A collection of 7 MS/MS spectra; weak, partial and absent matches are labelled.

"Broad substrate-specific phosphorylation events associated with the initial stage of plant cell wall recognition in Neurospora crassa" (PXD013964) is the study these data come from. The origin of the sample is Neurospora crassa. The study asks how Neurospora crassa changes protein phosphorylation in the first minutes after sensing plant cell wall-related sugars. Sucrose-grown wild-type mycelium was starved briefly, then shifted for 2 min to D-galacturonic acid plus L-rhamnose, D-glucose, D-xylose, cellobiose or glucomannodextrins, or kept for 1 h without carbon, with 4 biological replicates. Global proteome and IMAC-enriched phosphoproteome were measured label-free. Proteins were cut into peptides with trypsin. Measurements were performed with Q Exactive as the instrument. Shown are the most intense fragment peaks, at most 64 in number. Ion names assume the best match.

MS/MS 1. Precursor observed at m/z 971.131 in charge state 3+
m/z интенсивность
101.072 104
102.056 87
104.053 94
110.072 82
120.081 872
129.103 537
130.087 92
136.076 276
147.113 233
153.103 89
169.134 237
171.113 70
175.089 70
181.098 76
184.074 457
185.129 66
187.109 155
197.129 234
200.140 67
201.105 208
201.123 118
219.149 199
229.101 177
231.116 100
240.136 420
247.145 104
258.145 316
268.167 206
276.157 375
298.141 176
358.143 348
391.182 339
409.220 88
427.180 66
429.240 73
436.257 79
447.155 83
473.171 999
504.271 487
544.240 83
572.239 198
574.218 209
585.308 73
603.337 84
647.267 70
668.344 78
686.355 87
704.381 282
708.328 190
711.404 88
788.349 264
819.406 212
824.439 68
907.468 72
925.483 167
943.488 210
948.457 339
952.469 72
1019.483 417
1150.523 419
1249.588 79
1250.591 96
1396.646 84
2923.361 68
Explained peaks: y1 +K = 147.113, y2 +E = 276.157, y3 +D = 391.182, y4 +L = 504.271, y5 +V = 603.337, y6 +T = 704.381, y7 +D = 819.406, y8 +E = 948.457, y9 +A = 1019.483, y10 +M = 1150.523, y11 +V = 1249.588, y12 +F = 1396.646, b2 +EK = 258.145, b7 = 711.404, b9 +MT = 943.488, b13²⁺ = 708.328, y1-H2O = 129.103, y1-NH3 = 130.087, b2-H2O = 240.136, b4-H2O = 436.257, b8-H2O = 824.439, b9-H2O = 925.483, a1 = 102.056, internal PV-CO = 169.134, internal VA = 171.113, internal SV = 187.109, internal PV = 197.129, internal PM-CO = 201.105, internal TV = 201.123, internal VF-CO = 219.149, internal PM = 229.101, internal VM = 231.116, internal VF = 247.145, internal PVA = 268.167, internal PME = 358.143, internal MAED = 447.155, internal PMED = 473.171, internal PMEDV = 572.239, internal PVASVM = 585.308, imm M = 104.053, imm F = 120.081, y11 iso1 = 1250.591
Putative peptide: EKPVASVMTPMEDVFVMAEDTVLDEK with an M+1 precursor (confidence 99%)

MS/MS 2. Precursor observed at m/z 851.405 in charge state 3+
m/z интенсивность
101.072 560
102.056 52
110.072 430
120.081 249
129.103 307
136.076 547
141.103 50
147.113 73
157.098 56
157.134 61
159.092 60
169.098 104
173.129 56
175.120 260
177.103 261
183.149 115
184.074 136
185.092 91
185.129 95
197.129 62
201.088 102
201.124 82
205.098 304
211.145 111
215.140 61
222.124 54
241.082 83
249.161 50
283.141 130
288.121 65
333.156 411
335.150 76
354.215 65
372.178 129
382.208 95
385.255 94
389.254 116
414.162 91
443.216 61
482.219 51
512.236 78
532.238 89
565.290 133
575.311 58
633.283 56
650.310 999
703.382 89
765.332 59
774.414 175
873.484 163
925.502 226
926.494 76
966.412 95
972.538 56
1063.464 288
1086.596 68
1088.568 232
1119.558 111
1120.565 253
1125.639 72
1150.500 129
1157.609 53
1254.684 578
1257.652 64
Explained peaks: y1 +R = 175.120, y2 +C[Carbamidomethyl] = 335.150, y3 +F = 482.219, y5 +PA = 650.310, y6 +D = 765.332, y8 +SN = 966.412, y9 +P = 1063.464, y9²⁺ = 532.238, y10 +S = 1150.500, b9 = 925.502, b10 +Y = 1088.568, y5-NH3 = 633.283, b12-H2O = 1254.684, internal AES = 288.121, internal PSND = 414.162, internal PAVED = 512.236, imm E = 102.056, imm F = 120.081, imm Y = 136.076
Putative peptide: KPAVEDITAYLAESPSNDPAFC[Carbamidomethyl]R with an M+1 precursor (confidence 90%)

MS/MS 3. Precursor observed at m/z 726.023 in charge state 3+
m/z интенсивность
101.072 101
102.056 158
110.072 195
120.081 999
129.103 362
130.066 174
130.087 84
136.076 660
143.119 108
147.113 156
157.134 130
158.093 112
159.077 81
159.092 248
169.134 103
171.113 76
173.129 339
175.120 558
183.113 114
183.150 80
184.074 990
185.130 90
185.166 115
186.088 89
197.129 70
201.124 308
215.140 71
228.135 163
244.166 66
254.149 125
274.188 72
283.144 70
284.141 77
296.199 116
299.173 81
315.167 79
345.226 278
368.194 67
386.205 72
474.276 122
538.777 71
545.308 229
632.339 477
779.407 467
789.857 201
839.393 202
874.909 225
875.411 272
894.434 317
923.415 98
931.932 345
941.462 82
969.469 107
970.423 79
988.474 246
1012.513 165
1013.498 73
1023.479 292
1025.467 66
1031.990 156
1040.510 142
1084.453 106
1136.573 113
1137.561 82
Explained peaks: y1 +R = 175.120, y2 +V = 274.188, y3 +A = 345.226, y5 +AE = 545.308, y6 +S = 632.339, y7 +F = 779.407, y8 +D = 894.434, y9 +E = 1023.479, y10 +L = 1136.573, y14²⁺ = 789.857, y15²⁺ +V = 839.393, y16²⁺ +A = 874.909, y17²⁺ +N = 931.932, y18²⁺ +I = 988.474, y19²⁺ +S = 1031.990, b2 +LS = 201.124, b9 = 969.469, b10 +A = 1040.510, y1-NH3 = 158.093, y17-NH3²⁺ = 923.415, b2-H2O = 183.113, b3-H2O = 296.199, a2 = 173.129, a10 = 1012.513, internal AV-CO = 143.119, internal AL-CO = 157.134, internal SA = 159.077, internal AV = 171.113, internal AL = 185.130, internal NA = 186.088, internal IN = 228.135, internal INA = 299.173, internal SIN = 315.167, internal SINA = 386.205, imm E = 102.056, imm F = 120.081, imm Y = 136.076, y16²⁺ iso1 = 875.411
Putative peptide: LSINAVEGYALEDFSAEAVR and a sodium ion in place of a proton (+21.982 Da), position not fixed by the fragments (confidence 90%)

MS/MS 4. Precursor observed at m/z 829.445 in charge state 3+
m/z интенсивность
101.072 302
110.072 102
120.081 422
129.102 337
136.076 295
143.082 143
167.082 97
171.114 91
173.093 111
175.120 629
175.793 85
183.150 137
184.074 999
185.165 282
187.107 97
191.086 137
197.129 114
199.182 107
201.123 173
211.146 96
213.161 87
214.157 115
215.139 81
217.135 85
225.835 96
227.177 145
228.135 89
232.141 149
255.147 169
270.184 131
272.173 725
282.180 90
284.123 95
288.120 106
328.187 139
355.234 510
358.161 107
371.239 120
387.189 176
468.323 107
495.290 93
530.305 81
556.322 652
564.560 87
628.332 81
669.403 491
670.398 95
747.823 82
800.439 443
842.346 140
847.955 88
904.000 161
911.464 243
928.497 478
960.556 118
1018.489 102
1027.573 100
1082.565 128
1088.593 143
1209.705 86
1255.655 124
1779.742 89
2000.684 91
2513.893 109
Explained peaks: y1 +R = 175.120, y2 +P = 272.173, y3 +V = 371.239, y5 +GQ = 556.322, y6 +L = 669.403, y7 +M = 800.439, y8 +Q = 928.497, y9 +V = 1027.573, b10 = 1018.489, y2-NH3 = 255.147, y8-NH3 = 911.464, a2 = 191.086, internal IVD = 328.187, imm Q = 101.072
Putative peptide: SMSTALQEGLIVDLVQMLGQVPR with an M+1 precursor (confidence 90%)

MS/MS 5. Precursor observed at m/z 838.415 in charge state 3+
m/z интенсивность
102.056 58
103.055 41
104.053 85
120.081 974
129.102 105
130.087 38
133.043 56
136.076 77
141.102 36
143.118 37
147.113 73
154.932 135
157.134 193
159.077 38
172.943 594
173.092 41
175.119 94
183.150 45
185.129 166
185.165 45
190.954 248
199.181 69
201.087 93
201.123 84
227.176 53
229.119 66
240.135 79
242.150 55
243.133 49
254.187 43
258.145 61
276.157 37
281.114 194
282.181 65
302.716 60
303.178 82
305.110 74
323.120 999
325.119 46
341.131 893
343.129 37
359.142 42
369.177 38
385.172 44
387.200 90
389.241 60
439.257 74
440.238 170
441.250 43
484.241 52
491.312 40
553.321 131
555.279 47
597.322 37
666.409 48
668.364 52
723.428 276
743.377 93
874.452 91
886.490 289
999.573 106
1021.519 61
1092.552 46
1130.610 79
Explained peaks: y1 +R = 175.119, y2 +Q = 303.178, y3 +H = 440.238, y4 +I = 553.321, y5 +L = 666.409, y6 +G = 723.428, y7 +Y = 886.490, y8 +L = 999.573, y9 +M = 1130.610, b2 +IA = 185.129, b4-H2O = 369.177, b7-H2O = 668.364, a2 = 157.134, imm E = 102.056, imm M = 104.053, imm Y = 136.076
Putative peptide: IASDLSVIESS[Phospho]AEMLYGLIHQR with an M+1 precursor (confidence 30%) or IASDLSVIES[Phospho]SAEMLYGLIHQR with an M+1 precursor (confidence 25%) or IASDLS[Phospho]VIESSAEMLYGLIHQR with an M+1 precursor (confidence 25%) or IAS[Phospho]DLSVIESSAEMLYGLIHQR with an M+1 precursor (confidence 10%)
The site of the modification is ambiguous.

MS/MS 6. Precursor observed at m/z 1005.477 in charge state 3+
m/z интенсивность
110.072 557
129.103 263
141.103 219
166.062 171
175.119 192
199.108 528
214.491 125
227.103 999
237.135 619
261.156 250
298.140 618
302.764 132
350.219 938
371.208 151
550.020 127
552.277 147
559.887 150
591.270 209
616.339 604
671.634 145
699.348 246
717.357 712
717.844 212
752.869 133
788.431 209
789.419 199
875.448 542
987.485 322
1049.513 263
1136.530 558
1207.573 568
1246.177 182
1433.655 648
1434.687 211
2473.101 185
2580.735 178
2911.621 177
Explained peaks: y2 +NK = 261.156, y6 = 616.339, y8 +AT = 788.431, y9 +S = 875.448, y11 +SS = 1049.513, y13 +AS = 1207.573, y15²⁺ +PE = 717.357, y16²⁺ +A = 752.869, b2 +VH = 237.135, b3 +L = 350.219, y1-H2O = 129.103, internal PE-CO = 199.108, internal PE = 227.103, internal APE = 298.140, imm H = 110.072
Putative peptide: VHLVGDSNSNSGSASPAPEASSSSATGGIQNK with an M+1 precursor (confidence 80%)

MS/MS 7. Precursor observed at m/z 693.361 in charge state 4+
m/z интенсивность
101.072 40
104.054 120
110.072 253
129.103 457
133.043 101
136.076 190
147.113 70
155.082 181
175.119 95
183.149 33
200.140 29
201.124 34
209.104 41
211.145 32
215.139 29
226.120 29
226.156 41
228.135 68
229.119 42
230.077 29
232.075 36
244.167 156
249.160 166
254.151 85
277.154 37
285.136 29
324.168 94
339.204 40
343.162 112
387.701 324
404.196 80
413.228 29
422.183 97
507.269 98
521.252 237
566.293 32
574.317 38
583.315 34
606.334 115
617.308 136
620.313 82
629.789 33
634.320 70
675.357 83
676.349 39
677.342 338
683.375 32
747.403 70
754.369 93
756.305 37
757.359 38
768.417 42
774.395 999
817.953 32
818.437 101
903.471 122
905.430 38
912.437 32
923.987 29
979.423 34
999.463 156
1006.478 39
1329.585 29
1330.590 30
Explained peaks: y1 +R = 175.119, y3 +C[Carbamidomethyl]S = 422.183, y4 +V = 521.252, y5 +V = 620.313, y6 +G = 677.342, y7 +P = 774.395, y7²⁺ = 387.701, y8 +M = 905.430, y9 +T = 1006.478, b3 +KFH = 413.228, b6 +AAQ = 683.375, b13²⁺ = 768.417, b14²⁺ +V = 817.953, y7-NH3 = 757.359, b16-H2O²⁺ = 923.987, internal PG = 155.082, internal PL-CO = 183.149, internal QV-CO = 200.140, internal VE-CO = 201.124, internal HA = 209.104, internal PL = 211.145, internal KP = 226.156, internal QV = 228.135, internal VE = 229.119, internal PGV = 254.151, internal FH = 285.136, internal PLQ = 339.204, imm Q = 101.072, imm M = 104.054, imm H = 110.072, imm C(cam) = 133.043
Putative peptide: KFHAAQKEEKPLQVETMPGVVC[Carbamidomethyl]SR with an M+1 precursor (confidence 99%)